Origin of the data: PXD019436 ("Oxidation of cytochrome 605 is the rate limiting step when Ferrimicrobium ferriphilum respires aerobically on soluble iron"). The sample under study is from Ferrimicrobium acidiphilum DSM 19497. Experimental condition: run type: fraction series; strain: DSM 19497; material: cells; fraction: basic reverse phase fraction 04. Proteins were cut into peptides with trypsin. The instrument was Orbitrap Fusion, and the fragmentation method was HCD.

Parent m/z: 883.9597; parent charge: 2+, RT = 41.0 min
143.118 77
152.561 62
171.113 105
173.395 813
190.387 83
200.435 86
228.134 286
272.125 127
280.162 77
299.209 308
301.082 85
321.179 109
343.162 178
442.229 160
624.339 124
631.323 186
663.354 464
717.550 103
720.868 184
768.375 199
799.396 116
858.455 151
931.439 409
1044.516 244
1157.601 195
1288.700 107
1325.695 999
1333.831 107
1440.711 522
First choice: VAGVDPALIYHYFSSK (0.99)
Formula: C84H123N19O23
Monoisotopic mass: 1765.9039 Da
Share of listed intensity explained: 64%
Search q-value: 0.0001
Organism: Ferrimicrobium acidiphilum
Observed mass: 1765.905 Da
Order not shown by the fragments: V1-A2, P6-A7, H11-F13, S14-K16
What each peak is: 1325.695 y11+, 1440.711 y12+, 663.354 y11++, 931.439 y7+, 228.134 b3+, 1044.516 y8+, 768.375 y6+, 1157.601 y9+, 720.868 y12++, 343.162 int. AGVD, 442.229 b5+, 272.125 int. GVD, 321.179 y3+, 171.113 b2+, 143.118 a2+